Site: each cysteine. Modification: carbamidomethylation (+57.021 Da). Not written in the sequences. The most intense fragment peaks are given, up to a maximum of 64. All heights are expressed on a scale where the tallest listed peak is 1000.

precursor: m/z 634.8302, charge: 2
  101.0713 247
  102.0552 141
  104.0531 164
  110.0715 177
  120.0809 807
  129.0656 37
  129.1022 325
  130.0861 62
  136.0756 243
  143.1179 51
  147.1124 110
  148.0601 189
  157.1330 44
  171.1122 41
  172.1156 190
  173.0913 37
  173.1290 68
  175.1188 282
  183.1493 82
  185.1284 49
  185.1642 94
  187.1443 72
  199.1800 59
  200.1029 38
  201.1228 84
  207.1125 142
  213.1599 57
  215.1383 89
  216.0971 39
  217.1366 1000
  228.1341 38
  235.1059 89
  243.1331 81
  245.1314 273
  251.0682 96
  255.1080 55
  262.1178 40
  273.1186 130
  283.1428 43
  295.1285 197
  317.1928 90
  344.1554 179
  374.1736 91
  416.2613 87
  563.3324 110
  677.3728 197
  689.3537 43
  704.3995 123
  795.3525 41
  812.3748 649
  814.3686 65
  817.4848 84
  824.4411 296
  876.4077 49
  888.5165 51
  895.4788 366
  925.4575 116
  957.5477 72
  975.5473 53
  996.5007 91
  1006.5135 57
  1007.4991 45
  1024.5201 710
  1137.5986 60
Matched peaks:
175.1188,y1 +R
317.1928,y3 +AA
416.2613,y4 +V
563.3324,y5 +F
677.3728,y6 +N
824.4411,y7 +F
895.4788,y8 +A
1024.5201,y9 +E
1137.5986,y10 +I
245.1314,b2 +MI
374.1736,b3 +E
1006.5135,y9-H2O
1007.4991,y9-NH3
217.1366,a2
143.1179,VA-CO internal
171.1122,VA internal
215.1383,IE-CO internal
243.1331,IE internal
262.1178,FN internal
102.0552,immonium E
104.0531,immonium M
120.0809,immonium F
Peptide call: MIEAFNFVAAR (confidence 90%)
Monoisotopic mass: 1267.6383 Da
Precursor error: +5.9 ppm
Matched intensity: 52%
Cleavages seen: 9 of 10
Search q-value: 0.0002
Neutral mass: 1267.646 Da
Order not fixed by the main ion series: none
Apparently also in the isolation window: KVVTEFIASFE, 2+, precursor 635.34. Ions: y1 148.0601, y2 295.1285, b6 704.3995, b7 817.4848, b8 888.5165, b9 975.5473

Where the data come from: The sample originates from Pocillopora acuta. Conditions of this sample: material: whole larvae (pool of 10); time: planula larva. The protease here was trypsin. Instrument and fragmentation method: Q Exactive HF, HCD.